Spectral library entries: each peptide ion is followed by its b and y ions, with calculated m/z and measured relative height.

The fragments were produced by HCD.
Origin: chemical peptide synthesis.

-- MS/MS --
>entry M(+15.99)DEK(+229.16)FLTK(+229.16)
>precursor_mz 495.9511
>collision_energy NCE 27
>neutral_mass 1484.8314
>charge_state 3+
│ Product m/z │ Abund │ Annotation │
│ 263.070 │ 12 │ b2 │
│ 375.189 │ 42 │ b4++ │
│ 376.276 │ 24 │ y1 │
│ 392.112 │ 7 │ b3 │
│ 448.723 │ 27 │ b5++ │
│ 477.323 │ 100 │ y2 │
│ 505.265 │ 9 │ b6++ │
│ 547.871 │ 16 │ y5++ │
│ 555.789 │ 3 │ b7++ │
│ 590.407 │ 34 │ y3 │
│ 612.392 │ 12 │ y6++ │
│ 669.905 │ 7 │ y7++ │
│ 737.476 │ 15 │ y4 │
│ 749.370 │ 3 │ b4 │
│ 896.439 │ 2 │ b5 │

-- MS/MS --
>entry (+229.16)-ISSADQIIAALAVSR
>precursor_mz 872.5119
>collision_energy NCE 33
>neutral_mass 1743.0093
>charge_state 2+
│ Product m/z │ Abund │ Annotation │
│ 175.119 │ 32 │ y1 │
│ 262.151 │ 11 │ y2 │
│ 343.254 │ 100 │ b1 │
│ 361.219 │ 7 │ y3 │
│ 430.286 │ 32 │ b2 │
│ 432.257 │ 13 │ y4 │
│ 517.318 │ 19 │ b3 │
│ 545.341 │ 7 │ y5 │
│ 588.355 │ 14 │ b4 │
│ 616.378 │ 9 │ y6 │
│ 687.415 │ 17 │ y7 │
│ 703.382 │ 65 │ b5 │
│ 800.499 │ 16 │ y8 │
│ 831.441 │ 22 │ b6 │
│ 913.583 │ 7 │ y9 │
│ 944.525 │ 18 │ b7 │
│ 1041.641 │ 32 │ y10 │
│ 1057.609 │ 9 │ b8 │
│ 1128.646 │ 6 │ b9 │
│ 1156.668 │ 8 │ y11 │
│ 1199.683 │ 6 │ b10 │
│ 1227.706 │ 5 │ y12 │
│ 1312.767 │ 3 │ b11 │
│ 1314.738 │ 8 │ y13 │
│ 1383.804 │ 2 │ b12 │
│ 1401.770 │ 23 │ y14 │
│ 1569.905 │ 1 │ b14 │

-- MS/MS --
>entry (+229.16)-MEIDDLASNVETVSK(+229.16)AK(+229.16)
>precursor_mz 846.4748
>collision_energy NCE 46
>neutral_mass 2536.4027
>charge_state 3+
│ Product m/z │ Abund │ Annotation │
│ 361.211 │ 27 │ b1 │
│ 376.276 │ 22 │ y1 │
│ 446.305 │ 5 │ y4++ │
│ 447.313 │ 19 │ y2 │
│ 490.253 │ 55 │ b2 │
│ 546.363 │ 2 │ y6++ │
│ 603.337 │ 15 │ b3 │
│ 718.364 │ 27 │ b4 │
│ 804.571 │ 4 │ y3 │
│ 833.391 │ 100 │ b5 │
│ 891.603 │ 10 │ y4 │
│ 946.475 │ 19 │ b6 │
│ 990.671 │ 2 │ y5 │
│ 1017.512 │ 8 │ b7 │
│ 1091.719 │ 2 │ y6 │
│ 1104.544 │ 4 │ b8 │
│ 1218.587 │ 4 │ b9 │
│ 1220.761 │ 3 │ y7 │

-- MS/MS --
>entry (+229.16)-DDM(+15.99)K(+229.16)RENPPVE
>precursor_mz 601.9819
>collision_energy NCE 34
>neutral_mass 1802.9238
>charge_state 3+
│ Product m/z │ Abund │ Annotation │
│ 148.060 │ 17 │ y1 │
│ 247.129 │ 4 │ y2 │
│ 344.182 │ 15 │ y3 │
│ 345.197 │ 26 │ b1 │
│ 441.234 │ 100 │ y4 │
│ 460.224 │ 62 │ b2 │
│ 482.762 │ 9 │ b4++ │
│ 555.277 │ 6 │ y5 │
│ 560.813 │ 3 │ b5++ │
│ 599.343 │ 19 │ y8++ │
│ 625.334 │ 8 │ b6++ │
│ 672.861 │ 21 │ y9++ │
│ 682.356 │ 26 │ b7++ │
│ 730.374 │ 6 │ y10++ │
│ 730.882 │ 10 │ b8++ │
│ 779.408 │ 3 │ b9++ │
│ 828.943 │ 4 │ b10++ │
│ 840.421 │ 4 │ y7 │